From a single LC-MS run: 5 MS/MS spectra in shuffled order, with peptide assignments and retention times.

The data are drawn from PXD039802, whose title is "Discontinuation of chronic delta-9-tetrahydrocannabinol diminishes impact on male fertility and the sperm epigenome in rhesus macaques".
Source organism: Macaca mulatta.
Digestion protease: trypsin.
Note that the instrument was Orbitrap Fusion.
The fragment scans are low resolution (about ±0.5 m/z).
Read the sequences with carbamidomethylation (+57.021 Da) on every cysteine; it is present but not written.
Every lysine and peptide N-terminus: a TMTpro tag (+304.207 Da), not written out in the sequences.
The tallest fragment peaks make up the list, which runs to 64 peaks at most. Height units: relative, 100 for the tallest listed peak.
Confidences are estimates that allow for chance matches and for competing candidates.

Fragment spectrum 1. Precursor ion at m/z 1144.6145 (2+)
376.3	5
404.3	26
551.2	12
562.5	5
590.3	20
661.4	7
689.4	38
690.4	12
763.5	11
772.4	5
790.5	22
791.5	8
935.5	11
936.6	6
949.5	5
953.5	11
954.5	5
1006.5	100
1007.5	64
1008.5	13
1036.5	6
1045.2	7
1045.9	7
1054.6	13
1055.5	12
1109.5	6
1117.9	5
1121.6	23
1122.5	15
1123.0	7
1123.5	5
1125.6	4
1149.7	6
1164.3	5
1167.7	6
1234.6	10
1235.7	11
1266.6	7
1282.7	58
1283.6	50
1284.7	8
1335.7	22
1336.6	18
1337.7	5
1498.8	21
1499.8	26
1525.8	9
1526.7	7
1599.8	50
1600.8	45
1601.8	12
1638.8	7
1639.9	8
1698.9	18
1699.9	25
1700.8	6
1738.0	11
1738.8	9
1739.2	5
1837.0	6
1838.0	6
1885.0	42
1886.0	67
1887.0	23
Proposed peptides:
1. VWVTYTLDGGELVVNYR 99%
Ions assigned: a1 at 376.3; b1 at 404.3; y4 at 551.2; a2 at 562.5; b2 at 590.3; a3 at 661.4; b3 at 689.4; b3 iso1 at 690.4; y6 at 763.5; b4-H2O at 772.4; b4 at 790.5; b4 iso1 at 791.5; b5-H2O at 935.5; y8 at 949.5; b5 at 953.5; b5 iso1 at 954.5; y9 at 1006.5; y9 iso1 at 1007.5; b6-H2O at 1036.5; b6 at 1054.6; y10 at 1121.6; y10 iso1 at 1122.5; b7-H2O at 1149.7; b7 at 1167.7; y11 at 1234.6; b8 at 1282.7; b8 iso1 at 1283.6; y12 at 1335.7; y12 iso1 at 1336.6; y13 at 1498.8; b11 at 1525.8; b11 iso1 at 1526.7; y14 at 1599.8; y14 iso1 at 1600.8; b12 at 1638.8; b12 iso1 at 1639.9; y15 at 1698.9; b13 at 1738.0; b13 iso1 at 1738.8; b14 at 1837.0; b14 iso1 at 1838.0; y16 at 1885.0
RT (min): 112.5

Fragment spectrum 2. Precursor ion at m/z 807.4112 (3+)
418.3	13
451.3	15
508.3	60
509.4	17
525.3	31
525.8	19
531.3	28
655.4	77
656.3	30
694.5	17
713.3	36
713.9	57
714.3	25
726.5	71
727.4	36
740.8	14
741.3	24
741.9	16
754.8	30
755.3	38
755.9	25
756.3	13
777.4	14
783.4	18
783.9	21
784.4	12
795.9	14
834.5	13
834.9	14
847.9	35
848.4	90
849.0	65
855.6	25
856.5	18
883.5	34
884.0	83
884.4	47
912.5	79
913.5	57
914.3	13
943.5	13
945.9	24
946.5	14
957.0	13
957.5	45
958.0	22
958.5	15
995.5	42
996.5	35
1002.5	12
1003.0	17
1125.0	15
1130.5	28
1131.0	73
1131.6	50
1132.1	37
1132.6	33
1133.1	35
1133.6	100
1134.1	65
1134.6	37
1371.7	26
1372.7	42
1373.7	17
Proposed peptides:
1. LIYWDCTDHGEAFGK 99%
Ions assigned: b1 at 418.3; y1 at 451.3; y2 at 508.3; y2 iso1 at 509.4; y7²⁺ at 525.3; b2 at 531.3; y3 at 655.4; y3 iso1 at 656.3; b3 at 694.5; y10²⁺ at 713.3; y4 at 726.5; y4 iso1 at 727.4; b9²⁺ at 755.3; b10²⁺ at 783.9; b11²⁺ at 848.4; y5 at 855.6; b12²⁺ at 883.5; y6 at 912.5; y6 iso1 at 913.5; b13²⁺ at 957.0; b5 at 995.5; b8 at 1371.7
RT (min): 87.8

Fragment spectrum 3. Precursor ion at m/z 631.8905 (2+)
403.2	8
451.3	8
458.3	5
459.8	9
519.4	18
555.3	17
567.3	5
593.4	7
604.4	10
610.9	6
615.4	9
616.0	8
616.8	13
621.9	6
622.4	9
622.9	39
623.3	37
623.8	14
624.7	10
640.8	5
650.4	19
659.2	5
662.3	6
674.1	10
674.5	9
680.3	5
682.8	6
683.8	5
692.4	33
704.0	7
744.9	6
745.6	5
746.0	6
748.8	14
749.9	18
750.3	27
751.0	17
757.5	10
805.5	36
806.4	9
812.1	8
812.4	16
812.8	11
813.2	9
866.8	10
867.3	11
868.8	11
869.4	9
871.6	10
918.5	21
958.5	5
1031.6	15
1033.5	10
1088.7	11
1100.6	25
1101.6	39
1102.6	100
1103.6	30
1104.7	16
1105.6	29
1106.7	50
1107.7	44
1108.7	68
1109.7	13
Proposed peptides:
1. SNSVILLGR 99%
Ions assigned: y4 at 458.3; b3 at 593.4; parent-H2O²⁺ at 622.9; b4-H2O at 674.5; b4 at 692.4; y7 at 757.5; b5 at 805.5; b5 iso1 at 806.4; y8 at 871.6; b6 at 918.5; b7 at 1031.6; b8 at 1088.7
RT (min): 62.8

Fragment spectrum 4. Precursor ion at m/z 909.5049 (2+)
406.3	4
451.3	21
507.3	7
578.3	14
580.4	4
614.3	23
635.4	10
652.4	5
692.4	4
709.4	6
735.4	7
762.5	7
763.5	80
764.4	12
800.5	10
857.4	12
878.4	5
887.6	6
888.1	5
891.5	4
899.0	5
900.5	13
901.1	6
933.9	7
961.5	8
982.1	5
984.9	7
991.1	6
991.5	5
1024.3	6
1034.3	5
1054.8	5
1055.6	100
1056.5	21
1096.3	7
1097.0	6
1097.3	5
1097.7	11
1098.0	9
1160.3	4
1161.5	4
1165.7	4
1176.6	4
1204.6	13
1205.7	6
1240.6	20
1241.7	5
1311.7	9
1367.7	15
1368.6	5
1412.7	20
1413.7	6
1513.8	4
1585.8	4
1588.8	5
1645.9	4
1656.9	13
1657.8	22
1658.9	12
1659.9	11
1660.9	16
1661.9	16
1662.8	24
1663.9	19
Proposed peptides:
1. TTAGQPTGWYK 99%
Ions assigned: b1 at 406.3; y1 at 451.3; b2 at 507.3; b3 at 578.3; y2 at 614.3; b4 at 635.4; a5 at 735.4; b5 at 763.5; b5 iso1 at 764.4; y3 at 800.5; y4 at 857.4; parent-H2O²⁺ at 900.5; b7 at 961.5; y6 at 1055.6; y6 iso1 at 1056.5; y7-H2O at 1165.7; a9 at 1176.6; b9 at 1204.6; b9 iso1 at 1205.7; y8 at 1240.6; y8 iso1 at 1241.7; y9 at 1311.7; b10 at 1367.7; b10 iso1 at 1368.6; y10 at 1412.7; y10 iso1 at 1413.7
RT (min): 62.2

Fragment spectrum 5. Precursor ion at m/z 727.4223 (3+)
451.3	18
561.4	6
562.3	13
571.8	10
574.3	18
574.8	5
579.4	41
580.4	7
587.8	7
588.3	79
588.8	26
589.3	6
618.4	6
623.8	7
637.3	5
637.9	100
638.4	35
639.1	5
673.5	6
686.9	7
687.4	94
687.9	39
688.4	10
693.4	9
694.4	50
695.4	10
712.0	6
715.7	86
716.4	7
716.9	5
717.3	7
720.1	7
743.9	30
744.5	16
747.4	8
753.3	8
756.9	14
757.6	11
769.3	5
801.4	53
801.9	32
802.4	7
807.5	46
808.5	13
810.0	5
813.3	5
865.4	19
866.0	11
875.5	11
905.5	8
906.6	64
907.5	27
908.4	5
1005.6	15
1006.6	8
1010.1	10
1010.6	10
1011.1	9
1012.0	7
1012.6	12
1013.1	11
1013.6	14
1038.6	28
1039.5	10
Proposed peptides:
1. SLLEQYHVVLDQK 99%
Ions assigned: y1 at 451.3; y2-H2O at 561.4; y2-NH3 at 562.3; y7²⁺ at 571.8; y2 at 579.4; y2 iso1 at 580.4; b7²⁺ at 588.3; b3 at 618.4; b8²⁺ at 637.9; b9²⁺ at 687.4; y3 at 694.4; y3 iso1 at 695.4; b10²⁺ at 743.9; b4 at 747.4; b11²⁺ at 801.4; y4 at 807.5; y4 iso1 at 808.5; b12²⁺ at 865.4; b5 at 875.5; y5 at 906.6; y5 iso1 at 907.5; y6 at 1005.6; y6 iso1 at 1006.6; b6 at 1038.6; b6 iso1 at 1039.5
RT (min): 84.9